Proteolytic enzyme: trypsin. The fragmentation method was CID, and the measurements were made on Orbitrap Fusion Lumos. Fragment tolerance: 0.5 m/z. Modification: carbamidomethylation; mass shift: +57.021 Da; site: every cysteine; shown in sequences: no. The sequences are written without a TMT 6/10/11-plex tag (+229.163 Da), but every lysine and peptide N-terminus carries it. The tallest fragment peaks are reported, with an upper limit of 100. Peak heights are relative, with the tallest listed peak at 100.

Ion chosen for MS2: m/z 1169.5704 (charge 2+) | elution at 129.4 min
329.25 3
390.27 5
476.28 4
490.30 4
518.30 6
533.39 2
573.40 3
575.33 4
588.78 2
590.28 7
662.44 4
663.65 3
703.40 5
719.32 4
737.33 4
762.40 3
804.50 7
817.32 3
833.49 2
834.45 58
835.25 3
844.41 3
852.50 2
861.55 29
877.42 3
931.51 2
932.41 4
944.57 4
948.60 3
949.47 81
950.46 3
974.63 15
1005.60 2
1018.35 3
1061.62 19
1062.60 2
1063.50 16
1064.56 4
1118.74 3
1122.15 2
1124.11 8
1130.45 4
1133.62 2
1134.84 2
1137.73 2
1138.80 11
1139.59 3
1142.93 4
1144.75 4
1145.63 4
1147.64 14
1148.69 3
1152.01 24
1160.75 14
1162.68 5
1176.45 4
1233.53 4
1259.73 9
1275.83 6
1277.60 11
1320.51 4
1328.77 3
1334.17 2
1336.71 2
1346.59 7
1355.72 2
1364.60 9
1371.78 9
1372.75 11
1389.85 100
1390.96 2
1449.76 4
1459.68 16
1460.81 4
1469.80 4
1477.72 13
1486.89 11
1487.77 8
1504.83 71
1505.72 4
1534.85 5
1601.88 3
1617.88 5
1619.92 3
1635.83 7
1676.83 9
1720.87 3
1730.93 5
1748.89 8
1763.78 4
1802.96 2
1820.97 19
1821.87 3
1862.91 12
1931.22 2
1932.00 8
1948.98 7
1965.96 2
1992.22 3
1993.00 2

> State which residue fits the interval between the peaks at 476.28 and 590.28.
The distance between the peaks is 114.00, which fits the residue mass of asparagine (N), 114.04.

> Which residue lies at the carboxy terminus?
Residue: arginine (R).

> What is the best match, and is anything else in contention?
* CQGSGDDNLTSLGTLNFPGR (prob. 99%)

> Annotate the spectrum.
329.25 is y3; 476.28 is y4; 590.28 is y5; 703.40 is y6; 804.50 is y7; 861.55 is y8; 974.63 is y9; 1061.62 is y10; 1162.68 is y11; 1275.83 is y12; 1389.85 is y13; 1504.83 is y14; 1619.92 is y15; 1676.83 is y16; 1820.97 is y18; 1948.98 is y19; 390.27 is b1; 518.30 is b2; 575.33 is b3; 662.44 is b4; 719.32 is b5; 834.45 is b6; 949.47 is b7; 1063.50 is b8; 1176.45 is b9; 1277.60 is b10; 1364.60 is b11; 1477.72 is b12; 1534.85 is b13; 1635.83 is b14; 1748.89 is b15; 1862.91 is b16; 844.41 is y8-NH3; 1144.75 is y11-H2O; 1371.78 is y13-H2O; 1372.75 is y13-NH3; 1486.89 is y14-H2O; 1601.88 is y15-H2O; 1802.96 is y18-H2O; 1932.00 is y19-NH3; 817.32 is b6-NH3; 931.51 is b7-H2O; 932.41 is b7-NH3; 1259.73 is b10-H2O; 1346.59 is b11-H2O; 1459.68 is b12-H2O; 1617.88 is b14-H2O; 1730.93 is b15-H2O; 490.30 is a2; 1449.76 is a12; 1720.87 is a15; 1160.75 is parent-H2O^2; 835.25 is b6 M+1; 950.46 is b7 M+1; 1062.60 is y10 M+1; 1064.56 is b8 M+1; 1390.96 is y13 M+1; 1505.72 is y14 M+1; 1821.87 is y18 M+1

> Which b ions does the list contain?
b1, b2, b3, b4, b5, b6, b7, b8, b9, b10, b11, b12, b13, b14, b15 and b16.